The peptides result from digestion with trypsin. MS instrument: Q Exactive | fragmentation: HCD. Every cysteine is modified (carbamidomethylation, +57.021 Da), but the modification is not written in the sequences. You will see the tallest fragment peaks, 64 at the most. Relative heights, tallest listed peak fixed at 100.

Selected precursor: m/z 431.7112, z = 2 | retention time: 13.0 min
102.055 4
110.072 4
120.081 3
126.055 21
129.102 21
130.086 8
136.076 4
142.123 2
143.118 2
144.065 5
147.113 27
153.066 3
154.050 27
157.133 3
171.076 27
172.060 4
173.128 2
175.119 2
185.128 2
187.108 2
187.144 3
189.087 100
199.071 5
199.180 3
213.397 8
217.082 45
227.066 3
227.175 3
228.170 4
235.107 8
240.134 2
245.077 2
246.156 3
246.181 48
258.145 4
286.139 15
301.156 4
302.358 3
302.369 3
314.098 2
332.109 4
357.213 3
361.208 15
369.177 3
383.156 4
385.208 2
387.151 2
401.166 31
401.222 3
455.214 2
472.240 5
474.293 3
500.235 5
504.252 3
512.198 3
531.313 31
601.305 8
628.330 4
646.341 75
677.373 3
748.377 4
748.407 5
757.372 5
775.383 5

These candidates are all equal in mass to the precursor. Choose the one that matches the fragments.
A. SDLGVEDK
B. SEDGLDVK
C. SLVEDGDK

Candidate B.

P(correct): 99%
Fragment annotation: y1 147.113, y2 246.181, y3 361.208, y4 474.293, y5 531.313, y6 646.341, y7 775.383, b2 217.082, b3 332.109, y1-H2O 129.102, y1-NH3 130.086, y2-H2O 228.170, y6-H2O 628.330, y7-H2O 757.372, b2-H2O 199.071, b3-H2O 314.098, a2 189.087, internal ED-H2O 227.066, internal ED 245.077, internal DGL 286.139, internal GLDV 385.208, internal DGLD 401.166, imm E 102.055